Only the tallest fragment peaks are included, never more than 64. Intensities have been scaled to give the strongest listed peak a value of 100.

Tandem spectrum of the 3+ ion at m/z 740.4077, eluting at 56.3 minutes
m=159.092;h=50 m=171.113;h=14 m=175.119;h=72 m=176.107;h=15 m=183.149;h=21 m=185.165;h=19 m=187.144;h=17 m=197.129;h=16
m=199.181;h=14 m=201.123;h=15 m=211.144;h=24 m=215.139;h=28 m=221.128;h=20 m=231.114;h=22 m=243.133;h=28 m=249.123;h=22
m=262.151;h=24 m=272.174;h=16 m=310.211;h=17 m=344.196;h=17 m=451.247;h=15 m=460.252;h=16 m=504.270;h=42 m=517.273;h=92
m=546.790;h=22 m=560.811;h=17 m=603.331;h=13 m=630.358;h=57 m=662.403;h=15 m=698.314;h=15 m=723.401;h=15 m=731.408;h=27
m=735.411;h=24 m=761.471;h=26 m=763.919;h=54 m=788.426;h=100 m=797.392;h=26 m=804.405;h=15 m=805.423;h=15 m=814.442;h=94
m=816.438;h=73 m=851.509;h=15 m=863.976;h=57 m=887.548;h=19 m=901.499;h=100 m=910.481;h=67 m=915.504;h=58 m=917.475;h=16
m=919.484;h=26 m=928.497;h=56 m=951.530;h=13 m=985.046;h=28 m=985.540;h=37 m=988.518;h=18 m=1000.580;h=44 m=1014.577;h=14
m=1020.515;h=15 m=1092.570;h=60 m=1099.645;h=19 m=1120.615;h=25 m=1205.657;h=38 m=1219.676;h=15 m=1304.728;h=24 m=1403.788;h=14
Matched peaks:
  175.12 y1
  272.17 y2
  460.25 y4
  517.27 y5
  630.36 y6
  816.44 y7
  915.50 y8
  1014.58 y9
  662.40 b6
  761.47 b7
  1092.57 b10
  546.79 b10²⁺
  1205.66 b11
  603.33 b11²⁺
  1304.73 b12
  1403.79 b13
  185.17 a2
  159.09 imm(W)
Top candidate: LVQHLAVTDDLVVWIGTSPR - 99%
PTMs: none | Precursor error: -4.4 ppm | Backbone bonds with an ion: 11 of 19 | Protein's organism: Frankia alni | Order not fixed by the main ion series: L1-A6, T8-D10, T17-S18

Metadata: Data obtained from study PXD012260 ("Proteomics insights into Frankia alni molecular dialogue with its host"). organism=Frankia alni ACN14a. Conditions of this sample: strain: ACN14a. The digest was prepared with trypsin. The experiment used Q Exactive as its mass spectrometer.